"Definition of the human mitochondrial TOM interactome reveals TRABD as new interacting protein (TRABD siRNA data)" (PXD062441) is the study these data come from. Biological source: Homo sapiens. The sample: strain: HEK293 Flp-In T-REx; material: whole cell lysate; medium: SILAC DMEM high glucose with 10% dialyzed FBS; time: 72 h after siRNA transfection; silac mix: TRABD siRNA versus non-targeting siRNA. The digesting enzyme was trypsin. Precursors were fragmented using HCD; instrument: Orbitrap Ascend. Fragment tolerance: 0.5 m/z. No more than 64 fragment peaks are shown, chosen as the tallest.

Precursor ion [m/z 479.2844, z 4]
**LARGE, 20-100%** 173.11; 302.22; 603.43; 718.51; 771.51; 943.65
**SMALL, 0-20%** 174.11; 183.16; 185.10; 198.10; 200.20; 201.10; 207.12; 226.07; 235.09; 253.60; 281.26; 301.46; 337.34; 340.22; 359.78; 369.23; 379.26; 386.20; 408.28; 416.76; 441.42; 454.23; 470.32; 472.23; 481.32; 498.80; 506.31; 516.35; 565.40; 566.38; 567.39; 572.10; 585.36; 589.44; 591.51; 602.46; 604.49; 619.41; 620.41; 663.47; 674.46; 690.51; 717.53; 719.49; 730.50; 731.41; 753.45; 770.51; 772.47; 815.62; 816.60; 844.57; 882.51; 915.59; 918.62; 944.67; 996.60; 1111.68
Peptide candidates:
1) SIVIR(+10)PLEPQPAPHLAR(+10), probability 99%
Modifications: a heavy SILAC label on R5 and a heavy SILAC label on R17 | Molecular formula: C74[13C]12H144N18[15N]8O22 | Cleavages seen: 8 of 16 | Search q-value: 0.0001 | Protein: 116 kDa U5 small nuclear ribonucleoprotein component (EFTUD2, Q15029) | Protein positions: 915-931 | Taxon: Homo sapiens | Neutral mass: 1913.108 Da | Residues whose order the peaks leave open: S1-I2, V3-E8, P9-Q10, L15-A16
Ions assigned: 173.11 a2; 183.16 b2-H2O; 185.10 y1; 201.10 b2; 302.22 y5 2+; 369.23 y3; 386.20 y7 2+ or b7-H2O 2+; 498.80 y9 2+; 506.31 y4; 585.36 y5-H2O; 603.43 y5; 604.49 y5 isotope; 674.46 y6; 753.45 y7-H2O; 771.51 y7; 772.47 y7 isotope; 882.51 y8-NH3; 918.62 b8; 996.60 y9